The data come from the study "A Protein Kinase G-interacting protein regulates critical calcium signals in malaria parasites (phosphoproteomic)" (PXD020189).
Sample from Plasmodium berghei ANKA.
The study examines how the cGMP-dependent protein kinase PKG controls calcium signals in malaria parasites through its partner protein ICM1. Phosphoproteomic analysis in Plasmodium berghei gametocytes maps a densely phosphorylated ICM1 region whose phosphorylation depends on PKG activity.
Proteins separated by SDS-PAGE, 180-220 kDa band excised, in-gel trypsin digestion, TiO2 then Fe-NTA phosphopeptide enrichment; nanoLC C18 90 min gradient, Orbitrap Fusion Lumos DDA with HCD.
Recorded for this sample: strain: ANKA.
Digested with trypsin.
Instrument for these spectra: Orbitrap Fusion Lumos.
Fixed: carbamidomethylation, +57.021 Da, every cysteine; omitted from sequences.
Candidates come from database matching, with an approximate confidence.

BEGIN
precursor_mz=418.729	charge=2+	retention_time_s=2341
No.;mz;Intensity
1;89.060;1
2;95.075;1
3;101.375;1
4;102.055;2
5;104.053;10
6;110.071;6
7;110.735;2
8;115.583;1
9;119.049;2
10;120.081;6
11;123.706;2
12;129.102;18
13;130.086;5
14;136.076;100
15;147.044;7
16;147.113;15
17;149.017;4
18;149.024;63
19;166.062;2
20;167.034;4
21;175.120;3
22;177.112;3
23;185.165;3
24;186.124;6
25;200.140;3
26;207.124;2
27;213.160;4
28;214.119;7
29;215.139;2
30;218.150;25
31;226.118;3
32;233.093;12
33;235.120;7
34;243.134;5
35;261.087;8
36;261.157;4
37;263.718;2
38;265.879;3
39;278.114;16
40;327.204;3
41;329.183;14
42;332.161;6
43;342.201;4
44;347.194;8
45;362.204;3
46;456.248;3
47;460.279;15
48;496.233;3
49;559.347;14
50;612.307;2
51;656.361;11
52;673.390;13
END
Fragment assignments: 147.113 = y1 +K | 218.150 = y2 +A | 347.194 = y3 +E | 460.279 = y4 +L | 559.347 = y5 +V | 673.390 = y6 +N | 278.114 = b2 +YN | 129.102 = y1-H2O | 130.086 = y1-NH3 | 200.140 = y2-H2O | 329.183 = y3-H2O | 656.361 = y6-NH3 | 261.087 = b2-NH3 | 185.165 = internal VL-CO | 186.124 = internal NV-CO | 213.160 = internal VL | 214.119 = internal NV | 215.139 = internal LE-CO | 243.134 = internal LE | 327.204 = internal NVL | 342.201 = internal VLE | 456.248 = internal NVLE | 102.055 = immonium E | 136.076 = immonium Y
Shortlist:
  YNVLEAK (prob. 99%)
Modified residues: none | Elemental formula: C38H61N9O12 | Calculated monoisotopic mass: 835.4440 Da | Share of listed intensity explained: 65% | Species: Plasmodium berghei | Observed mass: 835.443 Da | Order taken from the database: none